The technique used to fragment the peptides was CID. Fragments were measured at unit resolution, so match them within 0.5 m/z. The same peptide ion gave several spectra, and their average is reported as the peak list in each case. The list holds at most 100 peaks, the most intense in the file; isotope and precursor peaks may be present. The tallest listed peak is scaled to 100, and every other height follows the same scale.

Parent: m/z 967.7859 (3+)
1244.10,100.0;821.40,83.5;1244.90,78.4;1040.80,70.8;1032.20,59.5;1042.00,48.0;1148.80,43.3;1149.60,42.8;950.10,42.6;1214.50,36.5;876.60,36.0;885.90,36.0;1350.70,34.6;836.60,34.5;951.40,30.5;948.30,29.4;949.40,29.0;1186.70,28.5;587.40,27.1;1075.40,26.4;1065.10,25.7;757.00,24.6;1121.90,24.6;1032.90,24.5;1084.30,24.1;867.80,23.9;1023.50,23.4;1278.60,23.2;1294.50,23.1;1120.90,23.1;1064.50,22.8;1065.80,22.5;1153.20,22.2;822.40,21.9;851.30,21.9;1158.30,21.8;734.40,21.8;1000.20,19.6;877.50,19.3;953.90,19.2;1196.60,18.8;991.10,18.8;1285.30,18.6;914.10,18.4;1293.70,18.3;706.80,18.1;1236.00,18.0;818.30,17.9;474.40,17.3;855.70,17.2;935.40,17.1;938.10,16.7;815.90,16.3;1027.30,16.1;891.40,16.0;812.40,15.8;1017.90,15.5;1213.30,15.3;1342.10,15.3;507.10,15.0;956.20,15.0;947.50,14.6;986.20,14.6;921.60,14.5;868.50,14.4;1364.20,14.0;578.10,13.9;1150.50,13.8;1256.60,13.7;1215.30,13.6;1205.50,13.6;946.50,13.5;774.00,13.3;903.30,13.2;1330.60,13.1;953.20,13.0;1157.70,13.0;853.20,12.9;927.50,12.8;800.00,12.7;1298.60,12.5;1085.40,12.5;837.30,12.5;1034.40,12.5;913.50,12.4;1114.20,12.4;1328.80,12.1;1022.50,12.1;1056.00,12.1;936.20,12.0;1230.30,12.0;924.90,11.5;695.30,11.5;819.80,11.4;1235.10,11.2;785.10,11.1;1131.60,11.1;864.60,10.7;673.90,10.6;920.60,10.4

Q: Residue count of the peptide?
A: Peptide length = 26 residues.

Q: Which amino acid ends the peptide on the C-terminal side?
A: Arginine, written R.

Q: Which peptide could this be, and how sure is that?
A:
#1 SNNVDMLEEVVHQQEGDGVSFINNAR, 99%

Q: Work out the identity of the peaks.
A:
- y22 2+, 1244.10
- y7, 821.40
- b19 2+, 1040.80
- b19-H2O 2+ or b9, 1032.20
- b22 2+, 1214.50
- y16 2+, 885.90
- y24 2+, 1350.70
- y15 2+, 836.60
- y21 2+, 1186.70
- y5, 587.40
- y12, 1278.60
- y19 2+, 1064.50
- y7 isotope, 822.40
- b21 2+, 1158.30
- y6, 734.40
- y18 2+, 1000.20
- y23 2+, 1293.70
- y4, 474.40
- y17 2+, 935.40
- b14 2+, 812.40
- b25 2+, 1364.20
- b8, 903.30
- b24 2+, 1328.80
- b10 or y11-H2O, 1131.60
- y8, 920.60

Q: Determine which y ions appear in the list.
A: y4, y5, y6, y7, y8, y12, y15, y16, y17, y18, y19, y21, y22, y23 and y24.

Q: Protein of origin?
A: Ankyrin repeat-containing protein C105.02c (SPAC105.02c, Q9P7I0), residues 18 to 43.